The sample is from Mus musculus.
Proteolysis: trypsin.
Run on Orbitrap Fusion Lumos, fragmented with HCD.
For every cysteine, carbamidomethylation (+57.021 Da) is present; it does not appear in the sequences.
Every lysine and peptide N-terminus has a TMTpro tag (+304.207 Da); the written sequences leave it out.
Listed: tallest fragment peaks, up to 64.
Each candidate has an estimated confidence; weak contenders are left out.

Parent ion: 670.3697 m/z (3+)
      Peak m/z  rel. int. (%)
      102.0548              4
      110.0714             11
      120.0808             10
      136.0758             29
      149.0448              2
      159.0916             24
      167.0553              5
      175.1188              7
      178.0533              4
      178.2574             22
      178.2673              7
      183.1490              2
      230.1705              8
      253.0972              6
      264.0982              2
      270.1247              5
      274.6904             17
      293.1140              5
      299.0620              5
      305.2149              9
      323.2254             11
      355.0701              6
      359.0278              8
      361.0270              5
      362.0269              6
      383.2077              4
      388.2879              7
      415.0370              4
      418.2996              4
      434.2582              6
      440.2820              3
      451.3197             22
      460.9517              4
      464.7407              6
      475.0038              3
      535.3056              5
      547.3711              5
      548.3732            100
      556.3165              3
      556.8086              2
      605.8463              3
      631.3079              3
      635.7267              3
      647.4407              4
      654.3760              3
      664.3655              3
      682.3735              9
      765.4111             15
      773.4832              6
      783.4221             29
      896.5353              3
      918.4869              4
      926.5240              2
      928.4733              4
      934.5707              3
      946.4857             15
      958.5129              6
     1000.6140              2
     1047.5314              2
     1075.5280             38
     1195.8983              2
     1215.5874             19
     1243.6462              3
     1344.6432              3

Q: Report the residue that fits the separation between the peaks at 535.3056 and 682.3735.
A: Gap of 147.0679 observed, consistent with residue mass 147.0684 for phenylalanine (F).

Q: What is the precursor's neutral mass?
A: It is 2008.087 Da, since (m/z − 1.00728) × 3 gives that value.

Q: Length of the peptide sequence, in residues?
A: Its length is 11 residues.

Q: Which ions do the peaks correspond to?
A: 451.32 -> y1 +K, 548.37 -> y2 +P, 274.69 -> y2^2+, 647.44 -> y3 +V, 934.57 -> y5 +WT, 664.37 -> y8^2+ +TYE, 434.26 -> b1 +E, 535.31 -> b2 +T, 682.37 -> b3 +F, 783.42 -> b4 +T, 946.49 -> b5 +Y, 1075.53 -> b6 +E, 765.41 -> b4-18, 928.47 -> b5-18, 1344.64 -> b8-18, 654.38 -> a3, 918.49 -> a5, 1047.53 -> a6, 293.11 -> YE internal, 102.05 -> imm E, 120.08 -> imm F, 136.08 -> imm Y, 159.09 -> imm W, 305.21 -> intact tag

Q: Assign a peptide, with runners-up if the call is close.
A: ETFTYEWTVPK - secure

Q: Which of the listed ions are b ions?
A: b1, b2, b3, b4, b5 and b6.

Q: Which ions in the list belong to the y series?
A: y1, y2, y3, y5 and y8.